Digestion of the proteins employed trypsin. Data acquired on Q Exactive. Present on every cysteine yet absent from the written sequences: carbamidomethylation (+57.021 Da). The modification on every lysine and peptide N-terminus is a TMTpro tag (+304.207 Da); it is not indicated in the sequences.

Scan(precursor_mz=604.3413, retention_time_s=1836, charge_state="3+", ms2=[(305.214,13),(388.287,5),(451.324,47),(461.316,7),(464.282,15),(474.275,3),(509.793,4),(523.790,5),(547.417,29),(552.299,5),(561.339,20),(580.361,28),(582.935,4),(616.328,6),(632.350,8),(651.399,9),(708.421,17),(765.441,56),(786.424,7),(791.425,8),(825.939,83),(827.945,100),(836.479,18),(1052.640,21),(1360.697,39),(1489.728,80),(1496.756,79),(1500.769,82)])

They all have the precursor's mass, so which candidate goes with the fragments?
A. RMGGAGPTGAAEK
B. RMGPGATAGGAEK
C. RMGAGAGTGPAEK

Answer: B

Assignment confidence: 99%
Ions assigned:
whole tag: 305.21
y1: 451.32
b1: 461.32
b8++: 523.79
b9++: 552.30
y2: 580.36
b11++: 616.33
b3-NH3: 632.35
y3: 651.40
y4: 708.42
y5: 765.44
b5-NH3: 786.42
y6: 836.48
b12: 1360.70